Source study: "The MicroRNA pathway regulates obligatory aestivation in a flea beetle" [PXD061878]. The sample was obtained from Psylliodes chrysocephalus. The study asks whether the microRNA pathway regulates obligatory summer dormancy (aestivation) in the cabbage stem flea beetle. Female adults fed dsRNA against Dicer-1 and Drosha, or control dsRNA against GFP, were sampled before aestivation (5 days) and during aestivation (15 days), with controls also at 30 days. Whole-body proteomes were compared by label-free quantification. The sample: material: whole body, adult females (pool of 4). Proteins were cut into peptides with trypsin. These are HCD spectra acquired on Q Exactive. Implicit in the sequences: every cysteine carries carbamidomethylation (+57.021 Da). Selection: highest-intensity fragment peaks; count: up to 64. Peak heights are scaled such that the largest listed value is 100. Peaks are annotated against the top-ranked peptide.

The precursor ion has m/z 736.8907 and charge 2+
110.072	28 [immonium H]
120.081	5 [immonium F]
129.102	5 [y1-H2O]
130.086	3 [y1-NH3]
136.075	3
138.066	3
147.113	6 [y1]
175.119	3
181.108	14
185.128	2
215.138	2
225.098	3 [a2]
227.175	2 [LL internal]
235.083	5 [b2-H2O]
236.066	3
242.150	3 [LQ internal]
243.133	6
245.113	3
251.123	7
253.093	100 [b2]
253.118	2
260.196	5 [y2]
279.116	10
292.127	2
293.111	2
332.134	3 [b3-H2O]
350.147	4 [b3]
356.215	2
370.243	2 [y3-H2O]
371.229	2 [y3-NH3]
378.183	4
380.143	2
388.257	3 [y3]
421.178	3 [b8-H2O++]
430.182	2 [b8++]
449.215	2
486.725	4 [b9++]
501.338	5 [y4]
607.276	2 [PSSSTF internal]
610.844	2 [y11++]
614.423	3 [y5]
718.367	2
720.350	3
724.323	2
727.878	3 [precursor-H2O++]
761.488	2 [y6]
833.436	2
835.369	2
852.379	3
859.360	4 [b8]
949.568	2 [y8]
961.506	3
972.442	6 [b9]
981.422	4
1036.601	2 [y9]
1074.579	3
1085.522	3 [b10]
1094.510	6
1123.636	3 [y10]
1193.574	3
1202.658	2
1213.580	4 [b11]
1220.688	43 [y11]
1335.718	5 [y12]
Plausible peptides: {"HDPSSSTFLLQIK": 0.99}
Formula: C66H105N17O21
Theoretical neutral mass: 1471.7671 Da
Precursor mass error: -0.2 ppm
Share of listed intensity explained: 72%
Backbone bonds with an ion: 11 of 12
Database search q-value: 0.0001
From protein: Ig-like domain-containing protein (PSYICH_LOCUS9488, A0A9P0GG05)
Position in protein: 88-100
Taxon: Psylliodes chrysocephalus
Measured neutral mass: 1471.767 Da